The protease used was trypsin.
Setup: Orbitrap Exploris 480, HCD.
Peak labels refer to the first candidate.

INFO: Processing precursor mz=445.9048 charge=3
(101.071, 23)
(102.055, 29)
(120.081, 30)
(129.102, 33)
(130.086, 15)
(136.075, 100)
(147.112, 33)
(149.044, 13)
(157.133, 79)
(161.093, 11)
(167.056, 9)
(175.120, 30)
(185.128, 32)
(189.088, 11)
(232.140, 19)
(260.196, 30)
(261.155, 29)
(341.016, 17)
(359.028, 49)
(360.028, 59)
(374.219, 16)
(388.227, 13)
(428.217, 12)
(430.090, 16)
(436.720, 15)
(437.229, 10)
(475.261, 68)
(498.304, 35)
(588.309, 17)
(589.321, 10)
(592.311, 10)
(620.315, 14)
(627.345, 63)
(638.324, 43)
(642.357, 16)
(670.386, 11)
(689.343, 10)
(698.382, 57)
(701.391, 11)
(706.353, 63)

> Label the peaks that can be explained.
- 175.120: y1
- 475.261: y4
- 638.324: y5
- 498.304: b4
- 627.345: b5
- 698.382: b6
- 620.315: y5-H2O
- 670.386: a6
- 101.071: Q immonium
- 102.055: E immonium
- 136.075: Y immonium

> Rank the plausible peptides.
RLIDEAYTQAR
Estimated confidence: very strong

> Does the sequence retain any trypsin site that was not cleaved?
1, namely after R1.